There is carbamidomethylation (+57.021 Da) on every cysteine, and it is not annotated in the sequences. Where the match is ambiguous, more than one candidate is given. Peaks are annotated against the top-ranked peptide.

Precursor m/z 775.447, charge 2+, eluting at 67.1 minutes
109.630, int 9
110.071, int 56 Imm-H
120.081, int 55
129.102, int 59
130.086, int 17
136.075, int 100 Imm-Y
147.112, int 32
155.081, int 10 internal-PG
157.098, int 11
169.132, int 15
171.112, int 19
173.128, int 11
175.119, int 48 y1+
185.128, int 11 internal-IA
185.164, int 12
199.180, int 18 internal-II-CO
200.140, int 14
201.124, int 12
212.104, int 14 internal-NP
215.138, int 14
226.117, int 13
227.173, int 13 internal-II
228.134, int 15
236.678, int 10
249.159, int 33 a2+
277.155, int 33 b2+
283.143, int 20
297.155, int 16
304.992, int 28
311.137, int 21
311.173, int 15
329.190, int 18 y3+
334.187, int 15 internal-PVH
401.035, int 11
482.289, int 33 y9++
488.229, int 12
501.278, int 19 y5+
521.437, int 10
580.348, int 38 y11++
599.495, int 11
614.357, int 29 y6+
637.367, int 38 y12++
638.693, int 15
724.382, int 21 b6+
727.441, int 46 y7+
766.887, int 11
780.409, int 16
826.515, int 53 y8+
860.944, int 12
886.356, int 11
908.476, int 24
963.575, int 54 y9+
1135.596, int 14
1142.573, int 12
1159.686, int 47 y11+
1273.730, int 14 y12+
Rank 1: LYNPVHVIIATPGR (99%)
Modified residues: none; Formula: C72H116N20O18; Theoretical neutral mass: 1548.8776 Da; Share of listed intensity explained: 57%; Bond coverage: 9 of 13; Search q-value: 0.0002; Observed mass: 1548.879 Da; Stretches of unproven order: L1-Y2, P4-V5, A10-T11, P12-G13

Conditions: Proteolysis: trypsin. Fragmentation: HCD; instrument: Q Exactive HF-X.